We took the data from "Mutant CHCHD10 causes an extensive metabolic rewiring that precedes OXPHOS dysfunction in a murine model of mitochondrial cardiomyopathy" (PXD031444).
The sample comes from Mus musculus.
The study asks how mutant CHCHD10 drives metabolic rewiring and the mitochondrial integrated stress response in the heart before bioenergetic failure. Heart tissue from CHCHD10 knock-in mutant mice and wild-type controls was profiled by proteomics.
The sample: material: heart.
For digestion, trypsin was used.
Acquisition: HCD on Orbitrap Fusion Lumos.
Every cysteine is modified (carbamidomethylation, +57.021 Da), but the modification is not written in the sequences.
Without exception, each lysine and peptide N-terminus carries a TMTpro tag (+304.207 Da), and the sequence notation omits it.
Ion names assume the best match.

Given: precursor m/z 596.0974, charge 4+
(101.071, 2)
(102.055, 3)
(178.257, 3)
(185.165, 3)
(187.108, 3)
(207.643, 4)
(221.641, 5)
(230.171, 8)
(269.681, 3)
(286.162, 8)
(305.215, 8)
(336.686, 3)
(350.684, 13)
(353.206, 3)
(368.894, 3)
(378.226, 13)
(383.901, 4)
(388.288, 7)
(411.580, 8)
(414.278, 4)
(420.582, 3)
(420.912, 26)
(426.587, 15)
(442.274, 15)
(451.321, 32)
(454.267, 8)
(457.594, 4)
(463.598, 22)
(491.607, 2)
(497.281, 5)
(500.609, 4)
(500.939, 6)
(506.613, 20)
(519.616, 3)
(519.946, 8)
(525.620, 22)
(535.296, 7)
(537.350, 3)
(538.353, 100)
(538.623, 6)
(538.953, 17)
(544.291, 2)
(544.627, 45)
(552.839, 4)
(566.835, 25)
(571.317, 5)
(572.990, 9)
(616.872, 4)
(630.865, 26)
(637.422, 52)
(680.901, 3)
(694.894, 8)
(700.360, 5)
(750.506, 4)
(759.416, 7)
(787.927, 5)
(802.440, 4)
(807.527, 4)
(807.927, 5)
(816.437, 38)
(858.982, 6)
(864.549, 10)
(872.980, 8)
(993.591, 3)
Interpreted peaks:
101.071,immonium Q
102.055,immonium E
187.108,internal VS
221.641,b1 2+
269.681,y2 2+
286.162,b2 2+
305.215,intact tag
350.684,b3 2+
378.226,b4 3+
414.278,a1
420.912,b5 3+
442.274,b1
451.321,y1
463.598,b6 3+
506.613,b7 3+
525.620,b8 3+
538.353,y2
544.627,b9 3+
566.835,b4 2+
571.317,b2
630.865,b5 2+
637.422,y3
694.894,b6 2+
700.360,b3
750.506,y4
759.416,b7 2+
787.927,b8 2+
807.527,y5
807.927,b9-NH3 2+
816.437,b9 2+
864.549,y6
872.980,b10 2+
993.591,y7
Shortlist:
1. HEEKQQEGGIVSK	99%
PTMs: only the fixed ones; Calculated monoisotopic mass: 2380.3532 Da; Backbone bonds with an ion: 12 of 12; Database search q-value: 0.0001; Organism: Mus musculus